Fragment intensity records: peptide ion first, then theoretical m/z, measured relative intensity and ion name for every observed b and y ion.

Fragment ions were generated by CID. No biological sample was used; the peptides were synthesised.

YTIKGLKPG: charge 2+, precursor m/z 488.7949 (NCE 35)
804.498 | 100 = b7
173.092 | 86 = y2
471.293 | 74 = y5
676.403 | 58 = b6
599.388 | 46 = y6
712.472 | 39 = y7
356.739 | 32 = y7++
407.263 | 25 = y8++
451.279 | 24 = b8++
265.118 | 17 = b2
301.187 | 14 = y3
506.297 | 7 = b4
563.319 | 7 = b5
300.197 | 6 = y6++
813.519 | 4 = y8
414.271 | 3 = y4
378.202 | 2 = b3

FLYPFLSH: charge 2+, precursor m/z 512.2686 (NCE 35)
763.377 | 100 = y6
600.314 | 83 = y5
261.160 | 46 = b2
424.223 | 40 = b3
382.192 | 27 = y6++
243.109 | 6 = y2
503.261 | 5 = y4
876.461 | 2 = y7

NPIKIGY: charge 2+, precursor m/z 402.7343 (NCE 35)
345.713 | 100 = y6++
593.366 | 28 = y5
480.282 | 18 = y4
182.081 | 10 = y1
239.103 | 10 = y2
212.103 | 8 = b2
352.187 | 8 = y3
325.187 | 7 = b3
623.388 | 7 = b6
297.186 | 3 = y5++
690.419 | 3 = y6

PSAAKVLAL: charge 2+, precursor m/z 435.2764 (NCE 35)
685.461 | 100 = y7
369.729 | 90 = b8++
772.493 | 71 = y8
738.451 | 53 = b8
667.414 | 51 = b7
185.092 | 50 = b2
203.139 | 36 = y2
614.424 | 34 = y6
554.330 | 24 = b6
334.211 | 20 = b7++
327.166 | 17 = b4
543.386 | 14 = y5
132.102 | 13 = y1
455.261 | 12 = b5
256.129 | 10 = b3
316.223 | 10 = y3
343.234 | 7 = y7++
415.292 | 5 = y4
277.668 | 3 = b6++
386.750 | 3 = y8++

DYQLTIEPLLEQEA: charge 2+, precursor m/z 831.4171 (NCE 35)
928.462 | 100 = y8
799.420 | 71 = y7
734.372 | 29 = b6
863.415 | 29 = b7
1142.594 | 21 = y10
520.240 | 9 = b4
621.288 | 9 = b5
1186.635 | 9 = b10
1041.546 | 8 = y9
407.156 | 6 = b3
589.283 | 5 = y5
702.367 | 5 = y6
1073.551 | 5 = b9
476.199 | 4 = y4
1315.678 | 4 = b11
347.156 | 3 = y3
960.467 | 3 = b8
1255.678 | 3 = y11
1443.737 | 3 = b12

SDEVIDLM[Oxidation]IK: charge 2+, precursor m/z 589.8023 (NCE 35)
748.427 | 100 = y6
635.343 | 70 = y5
431.177 | 51 = b4
544.261 | 29 = b5
332.109 | 27 = b3
847.496 | 27 = y7
407.232 | 19 = y3
520.316 | 14 = y4
203.066 | 10 = b2
488.773 | 10 = y8++
772.372 | 10 = b7
976.538 | 10 = y8
659.288 | 8 = b6
1032.492 | 8 = b9
919.408 | 6 = b8
260.197 | 4 = y2
374.717 | 2 = y6++
546.286 | 1 = y9++

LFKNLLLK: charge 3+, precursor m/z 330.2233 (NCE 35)
438.289 | 100 = y7++
364.755 | 31 = y6++
260.197 | 27 = y2
365.237 | 24 = b6++
373.281 | 17 = y3
261.160 | 10 = b2
243.686 | 6 = y4++
308.694 | 6 = b5++
147.113 | 5 = y1
616.382 | 5 = b5
600.408 | 4 = y5
187.144 | 3 = y3++
486.365 | 3 = y4
503.298 | 3 = b4
252.152 | 2 = b4++
300.708 | 2 = y5++
389.255 | 2 = b3

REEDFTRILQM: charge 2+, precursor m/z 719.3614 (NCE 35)
908.502 | 100 = y7
530.221 | 96 = b4
644.836 | 25 = b10++
580.807 | 16 = b9++
1023.529 | 14 = y8
415.194 | 13 = b3
467.723 | 11 = b7++
677.289 | 11 = b5
524.265 | 9 = b8++
1152.572 | 7 = y9
1281.614 | 6 = y10
761.434 | 5 = y6
778.337 | 5 = b6
286.151 | 4 = b2
381.221 | 3 = y6++
454.755 | 3 = y7++
660.386 | 3 = y5
278.117 | 2 = y2
389.672 | 2 = b6++
391.201 | 2 = y3
576.790 | 2 = y9++
641.311 | 2 = y10++
512.268 | 1 = y8++
934.438 | 1 = b7

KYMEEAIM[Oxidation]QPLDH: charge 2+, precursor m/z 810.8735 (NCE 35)
481.241 | 100 = y4
1140.506 | 93 = b9
756.334 | 90 = y6
1465.670 | 83 = b12
865.412 | 73 = b7
940.456 | 60 = y8
869.419 | 57 = y7
1329.581 | 47 = y11
752.328 | 43 = b6
1012.448 | 43 = b8
1069.498 | 43 = y9
1198.541 | 33 = y10
746.826 | 30 = y12++
1350.643 | 30 = b11
1492.645 | 30 = y12
681.291 | 23 = b5
733.339 | 17 = b12++
271.104 | 13 = y2
552.249 | 13 = b4
609.299 | 13 = y5
292.166 | 10 = b2
535.253 | 10 = y9++
423.206 | 7 = b3
665.294 | 7 = y11++
384.188 | 3 = y3
570.757 | 3 = b9++
619.283 | 3 = b10++

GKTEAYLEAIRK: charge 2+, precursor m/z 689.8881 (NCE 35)
616.378 | 100 = y5
892.441 | 98 = b8
963.478 | 69 = b9
729.462 | 58 = y6
597.330 | 57 = y10++
487.251 | 47 = b5
1193.652 | 43 = y10
1092.605 | 36 = y9
650.314 | 21 = b6
763.398 | 20 = b7
416.214 | 17 = b4
1076.562 | 17 = b10
303.214 | 12 = y2
538.785 | 10 = b10++
661.377 | 8 = y11++
482.243 | 7 = b9++
1232.663 | 6 = b11
287.171 | 5 = b3
546.806 | 4 = y9++
446.766 | 3 = y7++

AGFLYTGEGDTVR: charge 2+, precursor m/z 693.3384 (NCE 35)
834.395 | 100 = y8
997.458 | 86 = y9
733.348 | 76 = y7
552.282 | 40 = b5
547.283 | 34 = y5
653.329 | 27 = b6
389.218 | 19 = b4
276.134 | 16 = b3
676.326 | 16 = y6
629.309 | 14 = y11++
839.393 | 14 = b8
1110.543 | 13 = y10
490.262 | 10 = y4
375.235 | 7 = y3
555.775 | 7 = y10++
1011.442 | 7 = b10
1211.558 | 5 = b12
657.820 | 4 = y12++
896.415 | 4 = b9
710.351 | 3 = b7
1112.490 | 3 = b11
274.187 | 2 = y2
499.233 | 2 = y9++